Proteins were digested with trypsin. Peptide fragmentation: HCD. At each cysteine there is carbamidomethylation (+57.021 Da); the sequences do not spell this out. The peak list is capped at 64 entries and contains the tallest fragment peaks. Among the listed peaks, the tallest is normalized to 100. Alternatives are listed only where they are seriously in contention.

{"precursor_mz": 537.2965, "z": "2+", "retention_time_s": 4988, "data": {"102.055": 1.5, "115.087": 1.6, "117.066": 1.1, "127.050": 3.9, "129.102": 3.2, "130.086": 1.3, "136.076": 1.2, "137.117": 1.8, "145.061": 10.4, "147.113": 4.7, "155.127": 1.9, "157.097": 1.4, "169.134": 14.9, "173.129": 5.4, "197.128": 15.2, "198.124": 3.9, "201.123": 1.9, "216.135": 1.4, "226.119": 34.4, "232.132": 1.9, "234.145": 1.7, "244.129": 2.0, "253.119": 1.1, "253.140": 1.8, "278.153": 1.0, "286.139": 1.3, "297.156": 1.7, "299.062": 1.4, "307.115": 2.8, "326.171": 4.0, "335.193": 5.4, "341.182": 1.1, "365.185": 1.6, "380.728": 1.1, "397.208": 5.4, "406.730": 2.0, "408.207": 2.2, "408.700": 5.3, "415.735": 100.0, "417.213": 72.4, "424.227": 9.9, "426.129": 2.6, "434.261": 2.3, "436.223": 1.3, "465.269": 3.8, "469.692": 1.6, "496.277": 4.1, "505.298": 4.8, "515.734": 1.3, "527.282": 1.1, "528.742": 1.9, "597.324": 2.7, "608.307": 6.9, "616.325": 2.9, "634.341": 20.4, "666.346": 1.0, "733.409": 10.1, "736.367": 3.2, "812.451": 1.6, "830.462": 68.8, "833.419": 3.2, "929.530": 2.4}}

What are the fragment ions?
102.055 [E immonium], 117.066 [a1+], 129.102 [y1-H2O+], 130.086 [y1-NH3+], 145.061 [b1+], 147.113 [y1+], 169.134 [int. VP-CO], 173.129 [int. VT-CO], 197.128 [int. VP], 201.123 [int. VT], 216.135 [a2+], 226.119 [b2-H2O+], 234.145 [y2+], 244.129 [b2+], 326.171 [int. PVE], 335.193 [y3+], 341.182 [b3+], 397.208 [int. PVEA], 406.730 [y8-H2O++], 415.735 [y8++], 434.261 [y4+], 465.269 [y9++], 496.277 [int. PVEAV], 505.298 [y5+], 597.324 [int. PVEAVT], 616.325 [y6-H2O+], 634.341 [y6+], 733.409 [y7+], 812.451 [y8-H2O+], 830.462 [y8+], 929.530 [y9+]

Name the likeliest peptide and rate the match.
(+43.01)-TVPVEAVTSK
How sure: 99%

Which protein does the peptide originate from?
Src substrate cortactin (CTTN, Q14247), residues 337 to 346.